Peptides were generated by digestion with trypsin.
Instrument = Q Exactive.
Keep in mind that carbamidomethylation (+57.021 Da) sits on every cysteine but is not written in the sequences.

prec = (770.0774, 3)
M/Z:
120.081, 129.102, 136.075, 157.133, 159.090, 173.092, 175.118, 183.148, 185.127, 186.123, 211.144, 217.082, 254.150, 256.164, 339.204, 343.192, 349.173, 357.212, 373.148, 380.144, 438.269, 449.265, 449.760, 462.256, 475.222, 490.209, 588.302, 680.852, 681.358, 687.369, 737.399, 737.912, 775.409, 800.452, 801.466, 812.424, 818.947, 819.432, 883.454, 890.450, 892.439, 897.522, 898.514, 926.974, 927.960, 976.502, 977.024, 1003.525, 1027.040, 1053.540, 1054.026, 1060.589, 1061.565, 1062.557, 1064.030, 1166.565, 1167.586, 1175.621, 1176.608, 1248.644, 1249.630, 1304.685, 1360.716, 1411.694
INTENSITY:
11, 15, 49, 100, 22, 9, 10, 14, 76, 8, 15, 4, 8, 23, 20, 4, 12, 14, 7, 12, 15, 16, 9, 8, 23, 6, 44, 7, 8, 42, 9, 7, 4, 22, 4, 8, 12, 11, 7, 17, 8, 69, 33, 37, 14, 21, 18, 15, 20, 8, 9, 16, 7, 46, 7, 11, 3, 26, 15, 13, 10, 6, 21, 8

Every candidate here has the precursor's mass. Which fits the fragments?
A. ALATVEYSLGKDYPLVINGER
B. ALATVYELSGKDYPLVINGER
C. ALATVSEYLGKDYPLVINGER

The answer is ALATVSEYLGKDYPLVINGER, option C.

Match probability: 99%
Identified fragments: 157.133 = a2, 185.127 = b2, 897.522 = y8, 136.075 = Imm-Y, 1062.557 = y19++, 588.302 = y5, 687.369 = y6, 926.974 = y16++, 1175.621 = y10, 475.222 = y4, 256.164 = b3, 800.452 = y7, 976.502 = y17++, 1360.716 = y12, 1027.040 = y18++, 339.204 = b4-H2O, 449.265 = y8++, 1060.589 = y9, 211.144 = internal-PL, 438.269 = b5-H2O, 357.212 = b4, 183.148 = internal-PL-CO, 1248.644 = b12, 818.947 = y14++, 380.144 = internal-SEY, 175.118 = y1, 1054.026 = y19-NH3++, 173.092 = internal-AT, 737.399 = y13++, 1411.694 = b13, 186.123 = internal-GK, 681.358 = y12++ iso1, 1053.540 = y19-H2O++, 883.454 = y15++, 680.852 = y12++, 217.082 = internal-SE
Another precursor seems to contribute: EGWYIDDVVLSDK (2+), giving 349.173 = y3, 373.148 = b3, 462.256 = y4, 1003.525 = y9